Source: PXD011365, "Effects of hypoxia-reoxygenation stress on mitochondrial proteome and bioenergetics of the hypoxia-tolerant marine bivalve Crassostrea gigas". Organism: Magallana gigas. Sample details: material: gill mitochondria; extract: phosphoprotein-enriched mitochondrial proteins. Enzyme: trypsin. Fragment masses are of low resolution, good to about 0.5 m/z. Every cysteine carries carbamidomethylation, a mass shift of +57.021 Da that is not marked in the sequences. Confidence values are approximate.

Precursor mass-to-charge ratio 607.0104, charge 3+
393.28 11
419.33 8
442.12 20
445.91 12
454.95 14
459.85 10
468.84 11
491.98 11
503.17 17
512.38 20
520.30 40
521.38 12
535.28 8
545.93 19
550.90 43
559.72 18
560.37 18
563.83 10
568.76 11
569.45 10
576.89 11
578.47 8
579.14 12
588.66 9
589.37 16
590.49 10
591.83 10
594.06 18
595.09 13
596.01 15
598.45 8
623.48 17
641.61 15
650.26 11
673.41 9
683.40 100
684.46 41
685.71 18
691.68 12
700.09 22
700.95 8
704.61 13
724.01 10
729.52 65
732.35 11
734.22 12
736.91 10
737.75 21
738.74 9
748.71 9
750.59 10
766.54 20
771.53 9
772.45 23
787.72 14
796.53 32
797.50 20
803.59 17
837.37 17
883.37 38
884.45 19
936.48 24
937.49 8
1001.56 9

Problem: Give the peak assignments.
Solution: y5 683.40; y5 iso1 684.46; y4 520.30; y7 883.37; y6 796.53; b8 936.48; y6 iso1 797.50; b9++ 512.38; y7++ 442.12; y7 iso1 884.45; b7 or b14++ 837.37; y4 iso1 521.38; y8++ 491.98; b6-H2O 732.35; b8++ 468.84; b10++ 568.76; b11++ 650.26; y10++ 591.83; b8 iso1 937.49; b7++ 419.33; y9++ 535.28

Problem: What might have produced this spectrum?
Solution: LLSHWLSVSLYPYLK (99%)

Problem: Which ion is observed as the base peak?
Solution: The annotation at m/z 683.40 is y5, which stands for the last 5 residues (YPYLK), charge 1+.